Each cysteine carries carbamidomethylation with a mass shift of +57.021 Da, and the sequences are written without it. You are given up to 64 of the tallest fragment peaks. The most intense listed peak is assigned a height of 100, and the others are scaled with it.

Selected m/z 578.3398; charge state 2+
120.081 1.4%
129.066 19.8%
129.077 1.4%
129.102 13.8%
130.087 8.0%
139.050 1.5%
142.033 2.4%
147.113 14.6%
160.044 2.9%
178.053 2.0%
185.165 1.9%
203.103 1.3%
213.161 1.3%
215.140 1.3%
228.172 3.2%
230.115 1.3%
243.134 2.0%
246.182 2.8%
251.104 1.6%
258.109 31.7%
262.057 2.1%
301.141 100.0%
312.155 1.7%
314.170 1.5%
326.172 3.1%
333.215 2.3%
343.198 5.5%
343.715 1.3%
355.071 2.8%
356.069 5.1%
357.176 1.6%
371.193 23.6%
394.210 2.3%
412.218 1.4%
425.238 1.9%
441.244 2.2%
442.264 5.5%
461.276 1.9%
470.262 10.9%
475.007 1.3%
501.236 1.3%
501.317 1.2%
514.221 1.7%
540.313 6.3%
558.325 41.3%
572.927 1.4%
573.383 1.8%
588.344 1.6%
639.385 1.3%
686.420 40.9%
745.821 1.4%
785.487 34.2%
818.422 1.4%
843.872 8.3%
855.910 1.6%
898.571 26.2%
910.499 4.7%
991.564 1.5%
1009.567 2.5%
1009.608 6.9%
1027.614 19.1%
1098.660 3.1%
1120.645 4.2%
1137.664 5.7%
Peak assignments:
y1 147.113
y2 246.182
y3 333.215
y5 461.276
y6 558.325
y7 686.420
y7^2+ 343.715
y8 785.487
y9 898.571
y10 1027.614
y11 1098.660
b2 129.066
b3 258.109
b4 371.193
b5 470.262
b10 910.499
b11 1009.567
y1-H2O 129.102
y1-NH3 130.087
y2-H2O 228.172
y6-H2O 540.313
y10-H2O 1009.608
b11-H2O 991.564
a3 230.115
a4 343.198
a5 442.264
LV-CO internal 185.165
LV internal 213.161
EL-CO internal 215.140
EL internal 243.134
AEL internal 314.170
PGASV internal 412.218
Sequence: GAELVKPGASVK, probability 0.99
Chemical formula: C51H90N14O16
Error: -0.8 ppm
Share of listed intensity explained: 67%
Bond coverage: 10 of 11
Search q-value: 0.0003
Precursor neutral mass: 1154.665 Da
Termini: one end was not made by the enzyme

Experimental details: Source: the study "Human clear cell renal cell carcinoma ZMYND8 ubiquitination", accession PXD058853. Sample species: Homo sapiens. The digestion used trypsin. The mass spectrometer used for acquisition was LTQ Orbitrap Elite. Where isotope peaks gave a fragment's charge, it was converted to its singly charged m/z.